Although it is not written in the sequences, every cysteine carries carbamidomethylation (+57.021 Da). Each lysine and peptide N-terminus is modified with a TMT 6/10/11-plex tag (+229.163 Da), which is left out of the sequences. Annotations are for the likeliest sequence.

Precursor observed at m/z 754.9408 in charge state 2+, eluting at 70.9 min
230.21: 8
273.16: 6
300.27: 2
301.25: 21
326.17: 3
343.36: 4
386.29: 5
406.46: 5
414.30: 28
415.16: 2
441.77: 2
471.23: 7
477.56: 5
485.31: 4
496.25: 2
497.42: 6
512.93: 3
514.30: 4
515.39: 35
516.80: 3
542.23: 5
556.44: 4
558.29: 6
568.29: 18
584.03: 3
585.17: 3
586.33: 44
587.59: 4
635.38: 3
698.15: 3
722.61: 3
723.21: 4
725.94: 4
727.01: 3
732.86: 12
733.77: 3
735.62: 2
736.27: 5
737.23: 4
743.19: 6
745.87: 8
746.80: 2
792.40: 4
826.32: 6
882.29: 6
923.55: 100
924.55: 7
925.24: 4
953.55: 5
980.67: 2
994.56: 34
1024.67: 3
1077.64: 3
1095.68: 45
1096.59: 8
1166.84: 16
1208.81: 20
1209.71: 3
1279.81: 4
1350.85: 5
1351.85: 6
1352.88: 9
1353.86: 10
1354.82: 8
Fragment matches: a1 = 273.16, b1 = 301.25, y3-NH3 = 326.17, y3 = 343.36, a2 = 386.29, y4 or b2 = 414.30, y5 = 485.31, b3-H2O = 497.42, b3 = 515.39, y6 = 556.44, b4-H2O = 568.29, b4 = 586.33, prec-H2O 2+ = 745.87, y11 = 923.55, y11 M+1 = 924.55, b9 = 953.55, y12 = 994.56, b10 = 1024.67, y13 or b11 = 1095.68, b12 = 1166.84, y14 = 1208.81, y14 M+1 = 1209.71
Proposed peptide: ALTAPAGAAAAAPAR
Conf.: 0.99
Other possibilities: nothing close
Formula: C63[13C]4H114N19[15N]O19; Monoisotopic mass: 1507.8674 Da; Precursor mass error: -0.2 ppm; Matched intensity: 69%; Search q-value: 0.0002; Measured neutral mass: 1507.867 Da; Residues whose order the peaks leave open: L2-T3, P5-A9, P13-R15

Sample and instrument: The sample was obtained from Paratrimastix pyriformis. The study maps the subcellular proteome of the free-living anaerobic flagellate Paratrimastix pyriformis, which has reduced mitochondria, using LOPIT. Differential centrifugation fractions were TMT-labelled, pooled into one multiplex and split into high-pH reversed-phase fractions, to assign proteins to organelles including those of one-carbon folate metabolism. Sample conditions: material: cells; tmt channels: differential centrifugation subcellular fractions (LOPIT). Proteins were cut into peptides with trypsin. Note that the data were acquired on Orbitrap Fusion with CID fragmentation. Expect fragment mass errors of up to 0.5 m/z.